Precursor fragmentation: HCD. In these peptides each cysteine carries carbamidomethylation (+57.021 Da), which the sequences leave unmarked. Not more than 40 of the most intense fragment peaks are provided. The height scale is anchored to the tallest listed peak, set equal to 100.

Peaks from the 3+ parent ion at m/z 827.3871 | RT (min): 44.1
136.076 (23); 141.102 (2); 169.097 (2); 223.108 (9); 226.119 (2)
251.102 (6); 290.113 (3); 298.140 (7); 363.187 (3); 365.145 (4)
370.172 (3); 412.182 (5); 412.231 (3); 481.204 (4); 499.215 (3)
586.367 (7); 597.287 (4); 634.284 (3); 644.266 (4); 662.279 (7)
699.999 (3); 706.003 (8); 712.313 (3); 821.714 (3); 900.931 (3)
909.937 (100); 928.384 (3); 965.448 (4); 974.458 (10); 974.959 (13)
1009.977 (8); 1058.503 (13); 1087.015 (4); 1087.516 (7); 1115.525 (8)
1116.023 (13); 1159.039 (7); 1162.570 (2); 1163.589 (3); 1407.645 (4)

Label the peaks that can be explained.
[(363.187, "y3 +SQ(deam)K"), (597.287, "y5 +SF"), (712.313, "y6 +D"), (928.384, "y8 +TD"), (1407.645, "y12"), (909.937, "y16++"), (974.458, "y17++ +E"), (1009.977, "y18++ +A"), (1058.503, "y19++ +P"), (1087.015, "y20++ +G"), (1115.525, "y21++ +G"), (1159.039, "y22++ +S"), (251.102, "b2 +YS"), (365.145, "b4 +GG"), (662.279, "b7 +PAE"), (900.931, "y16-H2O++"), (965.448, "y17-H2O++"), (290.113, "b3-H2O"), (644.266, "b7-H2O"), (223.108, "a2"), (634.284, "a7"), (821.714, "p-NH3+++"), (141.102, "int(PA-CO)"), (169.097, "int(PA)"), (226.119, "int(GPA)"), (298.140, "int(PAE)"), (412.231, "int(PASR)"), (136.076, "immonium Y"), (974.959, "y17++ iso1"), (1087.516, "y20++ iso1"), (1116.023, "y21++ iso1")]

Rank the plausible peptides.
YSGGPAEPASRPPWVTDDSFSQ(deam)K
Est. probability: 0.99